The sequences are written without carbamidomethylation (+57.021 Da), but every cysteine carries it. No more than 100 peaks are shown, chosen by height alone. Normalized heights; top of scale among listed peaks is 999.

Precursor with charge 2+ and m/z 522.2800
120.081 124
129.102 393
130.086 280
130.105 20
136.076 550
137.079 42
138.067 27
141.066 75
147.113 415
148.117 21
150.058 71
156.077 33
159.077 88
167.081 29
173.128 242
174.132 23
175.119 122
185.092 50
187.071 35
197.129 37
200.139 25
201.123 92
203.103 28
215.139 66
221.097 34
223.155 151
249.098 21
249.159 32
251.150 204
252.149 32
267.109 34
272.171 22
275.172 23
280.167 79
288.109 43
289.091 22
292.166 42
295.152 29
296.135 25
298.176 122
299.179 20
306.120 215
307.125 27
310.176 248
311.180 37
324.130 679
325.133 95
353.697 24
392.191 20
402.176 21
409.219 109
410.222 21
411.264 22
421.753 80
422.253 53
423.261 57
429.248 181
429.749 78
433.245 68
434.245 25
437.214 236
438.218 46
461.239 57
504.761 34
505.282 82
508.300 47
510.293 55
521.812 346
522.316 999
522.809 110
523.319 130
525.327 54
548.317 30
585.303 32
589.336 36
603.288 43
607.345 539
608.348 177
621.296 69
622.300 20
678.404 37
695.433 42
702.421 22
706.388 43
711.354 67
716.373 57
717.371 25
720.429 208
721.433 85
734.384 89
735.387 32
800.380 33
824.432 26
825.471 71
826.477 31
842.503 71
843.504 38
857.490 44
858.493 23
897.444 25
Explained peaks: y1 +K at 147.113 | y2 +Y at 310.176 | y3 +L at 423.261 | y4 +S at 510.293 | y5 +P at 607.345 | y6 +L at 720.429 | y7 +H at 857.490 | y7^2 at 429.248 | b2 +GE at 187.071 | b3 +H at 324.130 | b4 +L at 437.214 | b6 +PS at 621.296 | b7 +L at 734.384 | b8 +Y at 897.444 | y1-H2O at 129.102 | y1-NH3 at 130.086 | y2-H2O at 292.166 | y5-H2O at 589.336 | y6-H2O at 702.421 | b3-H2O at 306.120 | b6-H2O at 603.288 | b7-H2O at 716.373 | a2 at 159.077 | a3 at 296.135 | a4 at 409.219 | a7 at 706.388 | int(PS-H2O) at 167.081 | int(SL-CO) at 173.128 | int(PS) at 185.092 | int(SL) at 201.123 | int(HL-CO) at 223.155 | int(EH-H2O) at 249.098 | int(HL) at 251.150 | int(EH) at 267.109 | int(LPS-H2O) at 280.167 | int(LPS) at 298.176 | int(LPSL) at 411.264 | int(PSLY) at 461.239 | imm. Y at 136.076 | y1-H2O 13C at 130.105 | imm. Y 13C at 137.079 | y1 13C at 148.117 | int(SL-CO) 13C at 174.132 | int(LPS) 13C at 299.179 | b3-H2O 13C at 307.125 | y2 13C at 311.180 | b3 13C at 325.133 | a4 13C at 410.222 | y7^2 13C at 429.749 | b4 13C at 438.218 | y5 13C at 608.348 | b6 13C at 622.300 | b7-H2O 13C at 717.371 | y6 13C at 721.433 | b7 13C at 735.387 | y7 13C at 858.493
Ranked matches:
- GEHLPSLYK (0.99)
Mass error: +0.7 ppm
Explained intensity: 66%
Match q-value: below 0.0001
Protein: Transcriptional regulator with HTH domain and aminotransferase domain (Ferpe_0343, H9UAE1)
Position in protein: 223-231
Measured neutral mass: 1042.545 Da
Specificity: one end was not made by the enzyme
Stretches of unproven order: G1-E2

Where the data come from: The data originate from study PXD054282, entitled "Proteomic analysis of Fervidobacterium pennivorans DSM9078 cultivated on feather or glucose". Organism: Fervidobacterium pennivorans DSM 9078. Conditions of this sample: strain: DSM 9078; genome: CP003260. The digesting enzyme was trypsin. MS/MS acquired on Orbitrap Exploris 480.